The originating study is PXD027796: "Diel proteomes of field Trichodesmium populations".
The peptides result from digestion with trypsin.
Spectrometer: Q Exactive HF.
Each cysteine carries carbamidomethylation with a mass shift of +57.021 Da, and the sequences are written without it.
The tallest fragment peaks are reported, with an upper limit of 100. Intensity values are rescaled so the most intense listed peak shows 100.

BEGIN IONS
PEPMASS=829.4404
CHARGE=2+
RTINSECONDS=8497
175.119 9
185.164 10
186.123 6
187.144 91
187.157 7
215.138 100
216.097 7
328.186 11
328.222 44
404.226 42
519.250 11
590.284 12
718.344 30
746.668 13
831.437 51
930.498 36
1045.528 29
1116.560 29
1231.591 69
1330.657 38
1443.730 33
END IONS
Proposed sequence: TIIVDADVLQADAGTR, secure
Backbone bonds with an ion: 12 of 15
Observed mass: 1656.866 Da
Order not fixed by the main ion series: T1-I2, A13-T15
Labelled peaks: {"175.119": "y1", "187.144": "a2", "215.138": "b2", "328.186": "int(IVD)", "328.222": "b3", "404.226": "y4", "519.250": "y5", "590.284": "y6", "718.344": "y7", "831.437": "y8", "930.498": "y9", "1045.528": "y10", "1116.560": "y11", "1231.591": "y12", "1330.657": "y13", "1443.730": "y14"}